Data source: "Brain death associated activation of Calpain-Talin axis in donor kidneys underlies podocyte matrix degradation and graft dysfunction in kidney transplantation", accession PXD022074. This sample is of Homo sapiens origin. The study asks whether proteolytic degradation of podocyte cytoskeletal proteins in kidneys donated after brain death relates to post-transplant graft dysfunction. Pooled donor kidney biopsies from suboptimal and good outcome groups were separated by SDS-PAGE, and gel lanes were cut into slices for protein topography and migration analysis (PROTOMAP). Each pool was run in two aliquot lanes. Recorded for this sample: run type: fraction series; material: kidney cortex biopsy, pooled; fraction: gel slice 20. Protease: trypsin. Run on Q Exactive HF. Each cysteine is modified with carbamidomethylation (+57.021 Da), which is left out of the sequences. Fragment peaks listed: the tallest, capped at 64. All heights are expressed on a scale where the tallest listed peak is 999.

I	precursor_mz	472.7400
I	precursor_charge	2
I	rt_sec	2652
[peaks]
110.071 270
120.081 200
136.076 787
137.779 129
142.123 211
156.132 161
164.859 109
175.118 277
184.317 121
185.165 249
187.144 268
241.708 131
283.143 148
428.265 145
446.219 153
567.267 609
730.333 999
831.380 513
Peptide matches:
* LTYFNMR, 90%
PTMs: none
Formula: C43H65N11O11S
Theoretical neutral mass: 943.4586 Da
Mass error: +7.3 ppm
Matched intensity: 67%
Cleavages seen: 4 of 6
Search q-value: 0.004
Organism: Homo sapiens
Measured neutral mass: 943.465 Da
Residues whose order the peaks leave open: F4-M6
Annotation: 120.081: immonium F, 136.076: immonium Y, 175.118: y1, 187.144: a2, 567.267: y4, 730.333: y5, 831.380: y6